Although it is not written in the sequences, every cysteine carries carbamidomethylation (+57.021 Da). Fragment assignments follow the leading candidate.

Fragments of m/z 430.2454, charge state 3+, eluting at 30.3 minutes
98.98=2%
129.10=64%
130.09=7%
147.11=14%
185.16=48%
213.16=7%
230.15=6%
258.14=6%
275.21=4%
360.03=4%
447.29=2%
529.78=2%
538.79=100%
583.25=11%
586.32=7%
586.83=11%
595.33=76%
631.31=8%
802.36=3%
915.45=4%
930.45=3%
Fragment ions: y1 +K = 147.11, y2 +K = 275.21, y4 +AT = 447.29, y10^2+ = 538.79, y11^2+ +L = 595.33, b2 +VL = 213.16, y1-H2O = 129.10, y1-NH3 = 130.09, y10-H2O^2+ = 529.78, y11-H2O^2+ = 586.32, a2 = 185.16, internal TK = 230.15
What it could be:
#1 VLGRSEAEATKK, fairly confident
Chemical formula: C54H97N17O19 | Bond coverage: 5 of 11 | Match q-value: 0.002 | Protein match: Glutamate / aspartate ABC transporter-ATP binding subunit (gltL, Q88NY5) | Protein positions: 117-128 | Precursor neutral mass: 1287.714 Da

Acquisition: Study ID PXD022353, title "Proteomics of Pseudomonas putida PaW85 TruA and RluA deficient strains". The biological material was derived from Pseudomonas putida KT2440. Sample details: strain: PaW85 (KT2440 isogenic); material: whole cells; genotype: wild type; medium: M9 glucose + casamino acids; time: mid-log phase. Protease: trypsin. Acquired on LTQ Orbitrap XL.